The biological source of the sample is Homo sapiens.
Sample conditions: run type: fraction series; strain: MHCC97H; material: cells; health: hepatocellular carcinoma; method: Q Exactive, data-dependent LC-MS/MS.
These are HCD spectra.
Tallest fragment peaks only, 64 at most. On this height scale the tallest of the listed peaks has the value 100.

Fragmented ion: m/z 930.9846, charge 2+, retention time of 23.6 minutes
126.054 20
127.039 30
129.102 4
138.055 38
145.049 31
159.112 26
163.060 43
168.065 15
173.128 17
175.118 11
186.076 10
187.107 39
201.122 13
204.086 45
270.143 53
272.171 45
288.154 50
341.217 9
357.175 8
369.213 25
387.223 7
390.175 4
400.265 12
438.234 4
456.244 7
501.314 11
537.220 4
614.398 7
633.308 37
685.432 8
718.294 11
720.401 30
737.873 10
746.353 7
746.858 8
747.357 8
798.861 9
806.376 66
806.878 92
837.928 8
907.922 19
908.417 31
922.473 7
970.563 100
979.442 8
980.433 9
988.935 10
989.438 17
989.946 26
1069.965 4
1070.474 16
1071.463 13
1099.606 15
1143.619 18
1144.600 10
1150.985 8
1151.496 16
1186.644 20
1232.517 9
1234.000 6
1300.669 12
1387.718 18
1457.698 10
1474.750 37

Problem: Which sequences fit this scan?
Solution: SVTVSSNSEPSTALTKPR (prob. 99%)

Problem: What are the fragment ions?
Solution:
159.11  a2
173.13  int VT-CO
175.12  y1
187.11  b2
201.12  int VT
270.14  b3-H2O
272.17  y2
288.15  b3
357.18  int PSTA
369.21  b4-H2O
387.22  b4
400.27  y3
456.24  b5-H2O
501.31  y4
614.40  y5
685.43  y6
737.87  y14++
837.93  y16++
922.47  p-NH3++
970.56  y9
1099.61  y10
1186.64  y11
1300.67  y12
1387.72  y13
1474.75  y14

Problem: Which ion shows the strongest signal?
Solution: m/z 970.563 = y9; the last 9 residues (PSTALTKPR), charge 1+.